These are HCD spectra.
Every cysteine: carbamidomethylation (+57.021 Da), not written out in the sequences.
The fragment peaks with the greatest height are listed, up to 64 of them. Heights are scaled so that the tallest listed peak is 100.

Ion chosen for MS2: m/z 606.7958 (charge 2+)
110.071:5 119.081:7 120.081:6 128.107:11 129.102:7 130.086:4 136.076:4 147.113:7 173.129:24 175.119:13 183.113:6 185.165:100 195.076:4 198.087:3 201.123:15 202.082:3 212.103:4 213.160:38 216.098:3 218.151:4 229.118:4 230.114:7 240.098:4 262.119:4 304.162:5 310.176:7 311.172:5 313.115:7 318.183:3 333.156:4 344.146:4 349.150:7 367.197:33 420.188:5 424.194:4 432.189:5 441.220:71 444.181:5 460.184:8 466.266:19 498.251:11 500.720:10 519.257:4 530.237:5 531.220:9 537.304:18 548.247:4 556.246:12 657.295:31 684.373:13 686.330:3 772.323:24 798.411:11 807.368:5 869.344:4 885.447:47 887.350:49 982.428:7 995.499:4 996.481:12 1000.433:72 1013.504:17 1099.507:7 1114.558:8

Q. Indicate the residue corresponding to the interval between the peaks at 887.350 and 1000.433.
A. Gap of 113.083 observed, consistent with residue mass 113.084 for leucine or isoleucine (L/I).

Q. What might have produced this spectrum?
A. LVLDDTN(deam)HER, probability 0.99

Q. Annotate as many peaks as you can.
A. a2 185.165; y8 1000.433; y3 441.220; y7 887.350; b2 213.160; y5 657.295; y6 772.323; internal LD-CO 201.123; y1 175.119; y4 556.246; y8^2+ 500.720; y8-H2O 982.428; y9 1099.507; y2 304.162; imm. H 110.071; y7^2+ 444.181; y3-NH3 424.194; internal LDD 344.146; internal LD 229.118; y7-H2O 869.344

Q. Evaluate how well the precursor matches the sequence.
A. Theory gives m/z 606.7964; the error is then -1.0 ppm.

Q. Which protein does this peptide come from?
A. 2',3'-cyclic-nucleotide 3'-phosphodiesterase (CNP, P09543), residues 119 to 128.

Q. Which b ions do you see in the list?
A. b2.

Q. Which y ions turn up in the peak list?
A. y1, y2, y3, y4, y5, y6, y7, y8 and y9.